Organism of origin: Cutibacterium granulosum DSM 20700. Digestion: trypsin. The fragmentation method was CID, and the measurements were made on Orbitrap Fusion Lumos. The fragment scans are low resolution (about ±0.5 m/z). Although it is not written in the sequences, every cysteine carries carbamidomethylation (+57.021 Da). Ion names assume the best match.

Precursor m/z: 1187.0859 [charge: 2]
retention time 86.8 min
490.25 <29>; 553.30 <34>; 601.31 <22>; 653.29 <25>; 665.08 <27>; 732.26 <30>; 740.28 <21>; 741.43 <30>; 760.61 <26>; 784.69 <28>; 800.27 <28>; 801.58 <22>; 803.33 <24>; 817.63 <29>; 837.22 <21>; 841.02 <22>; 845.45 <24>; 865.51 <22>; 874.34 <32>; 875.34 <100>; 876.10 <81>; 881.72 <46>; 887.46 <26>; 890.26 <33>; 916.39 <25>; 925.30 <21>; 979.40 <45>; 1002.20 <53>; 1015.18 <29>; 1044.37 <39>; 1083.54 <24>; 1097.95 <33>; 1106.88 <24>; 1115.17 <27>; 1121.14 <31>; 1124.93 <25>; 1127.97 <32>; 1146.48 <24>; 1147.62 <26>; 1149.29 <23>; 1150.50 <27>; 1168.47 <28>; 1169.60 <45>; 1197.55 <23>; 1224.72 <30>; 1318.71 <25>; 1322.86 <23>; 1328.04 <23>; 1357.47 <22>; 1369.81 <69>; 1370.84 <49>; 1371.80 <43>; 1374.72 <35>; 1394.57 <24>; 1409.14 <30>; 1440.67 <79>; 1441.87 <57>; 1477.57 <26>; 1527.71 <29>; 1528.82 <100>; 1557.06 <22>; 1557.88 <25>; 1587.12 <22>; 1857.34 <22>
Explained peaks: no assignments
Assignment: unidentified